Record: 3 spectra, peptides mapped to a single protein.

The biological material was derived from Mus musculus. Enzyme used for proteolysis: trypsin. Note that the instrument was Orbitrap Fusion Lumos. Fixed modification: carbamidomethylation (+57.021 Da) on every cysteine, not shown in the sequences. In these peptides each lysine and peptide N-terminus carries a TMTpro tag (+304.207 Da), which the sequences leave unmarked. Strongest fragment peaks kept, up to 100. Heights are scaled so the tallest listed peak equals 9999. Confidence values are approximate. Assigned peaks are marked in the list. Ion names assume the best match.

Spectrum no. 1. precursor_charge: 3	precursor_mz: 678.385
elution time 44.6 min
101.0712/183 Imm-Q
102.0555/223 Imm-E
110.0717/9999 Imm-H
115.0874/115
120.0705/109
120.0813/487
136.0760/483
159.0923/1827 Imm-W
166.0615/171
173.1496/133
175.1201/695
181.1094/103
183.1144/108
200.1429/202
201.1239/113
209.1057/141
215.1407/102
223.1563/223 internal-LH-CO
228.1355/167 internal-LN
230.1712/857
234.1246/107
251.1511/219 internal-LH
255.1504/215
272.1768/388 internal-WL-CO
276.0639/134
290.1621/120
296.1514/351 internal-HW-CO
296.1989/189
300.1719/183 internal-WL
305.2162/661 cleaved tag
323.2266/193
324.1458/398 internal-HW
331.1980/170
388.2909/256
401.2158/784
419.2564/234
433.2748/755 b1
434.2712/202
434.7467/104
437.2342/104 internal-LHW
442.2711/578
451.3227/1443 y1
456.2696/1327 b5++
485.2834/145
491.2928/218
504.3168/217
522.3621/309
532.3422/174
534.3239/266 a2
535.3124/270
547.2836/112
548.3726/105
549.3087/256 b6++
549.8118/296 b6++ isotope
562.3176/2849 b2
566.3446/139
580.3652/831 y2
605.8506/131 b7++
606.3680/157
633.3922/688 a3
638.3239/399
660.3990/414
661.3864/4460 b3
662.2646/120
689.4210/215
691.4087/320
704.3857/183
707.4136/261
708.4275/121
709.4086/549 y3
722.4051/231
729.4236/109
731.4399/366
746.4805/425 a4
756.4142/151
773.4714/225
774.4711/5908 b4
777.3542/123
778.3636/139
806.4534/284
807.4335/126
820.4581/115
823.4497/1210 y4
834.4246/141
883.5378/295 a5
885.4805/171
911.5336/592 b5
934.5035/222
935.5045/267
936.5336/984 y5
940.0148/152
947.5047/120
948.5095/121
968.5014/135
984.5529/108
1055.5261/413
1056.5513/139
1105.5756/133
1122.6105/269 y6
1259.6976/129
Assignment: QEVLHWLNEEK
Certainty: 99%
Likely interfering peptide: WLSENIAHFGGDPER (3+), giving y1 175.12, y3 401.22, b3 691.41, y7 777.35, b4 820.46, b5 934.50

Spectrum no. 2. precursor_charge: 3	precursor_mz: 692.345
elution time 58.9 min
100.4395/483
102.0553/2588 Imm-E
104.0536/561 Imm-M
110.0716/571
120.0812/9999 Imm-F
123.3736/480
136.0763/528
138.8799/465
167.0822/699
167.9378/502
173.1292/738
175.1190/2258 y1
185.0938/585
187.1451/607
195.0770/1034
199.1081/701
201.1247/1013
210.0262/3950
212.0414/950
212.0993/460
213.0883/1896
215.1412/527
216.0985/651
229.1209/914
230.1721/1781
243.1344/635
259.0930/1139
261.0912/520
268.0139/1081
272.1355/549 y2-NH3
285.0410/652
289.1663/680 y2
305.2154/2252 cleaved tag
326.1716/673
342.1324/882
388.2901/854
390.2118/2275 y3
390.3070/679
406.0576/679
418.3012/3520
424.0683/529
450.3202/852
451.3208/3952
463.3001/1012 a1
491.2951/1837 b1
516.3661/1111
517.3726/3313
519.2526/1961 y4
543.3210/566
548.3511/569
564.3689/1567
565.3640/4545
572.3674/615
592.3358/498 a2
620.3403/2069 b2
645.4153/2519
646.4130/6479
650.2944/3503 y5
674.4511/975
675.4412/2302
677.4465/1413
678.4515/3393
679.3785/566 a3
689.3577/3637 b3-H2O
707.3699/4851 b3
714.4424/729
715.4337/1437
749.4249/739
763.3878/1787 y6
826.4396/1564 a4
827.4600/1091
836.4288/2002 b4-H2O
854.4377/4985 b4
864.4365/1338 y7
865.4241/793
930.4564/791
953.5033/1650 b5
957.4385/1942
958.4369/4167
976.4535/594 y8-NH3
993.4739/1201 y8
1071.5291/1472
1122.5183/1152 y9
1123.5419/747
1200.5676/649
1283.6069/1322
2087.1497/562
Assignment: WESFVEETLMETNR
Certainty: 99%

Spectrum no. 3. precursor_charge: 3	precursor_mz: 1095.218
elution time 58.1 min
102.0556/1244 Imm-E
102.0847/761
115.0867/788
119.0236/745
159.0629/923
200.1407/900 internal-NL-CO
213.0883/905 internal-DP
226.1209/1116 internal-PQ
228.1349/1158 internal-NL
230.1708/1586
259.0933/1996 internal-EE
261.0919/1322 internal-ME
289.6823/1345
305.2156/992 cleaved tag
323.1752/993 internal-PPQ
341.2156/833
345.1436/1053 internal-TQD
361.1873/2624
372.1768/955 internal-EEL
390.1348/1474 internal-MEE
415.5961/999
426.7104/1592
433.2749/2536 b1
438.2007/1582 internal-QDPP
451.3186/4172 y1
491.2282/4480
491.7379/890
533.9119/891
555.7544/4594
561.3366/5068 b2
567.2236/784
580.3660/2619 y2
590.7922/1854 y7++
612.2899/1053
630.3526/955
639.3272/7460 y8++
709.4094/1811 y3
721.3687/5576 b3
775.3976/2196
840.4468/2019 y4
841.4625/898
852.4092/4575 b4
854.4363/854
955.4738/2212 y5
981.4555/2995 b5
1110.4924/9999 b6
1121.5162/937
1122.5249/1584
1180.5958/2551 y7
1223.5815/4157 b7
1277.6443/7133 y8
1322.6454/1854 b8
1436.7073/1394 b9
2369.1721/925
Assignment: QQCMEELVNLITQDPPQDMEEK
Certainty: 99%

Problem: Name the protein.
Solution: Serine/threonine-protein phosphatase 6 regulatory subunit 2 (Ppp6r2, Q8R3Q2).

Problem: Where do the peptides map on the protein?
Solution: QQCMEELVNLITQDPPQDMEEK (51-72), QEVLHWLNEEK (180-190), WESFVEETLMETNR (517-530).

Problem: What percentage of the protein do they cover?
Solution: They account for 47 of the protein's 923 residues (5%).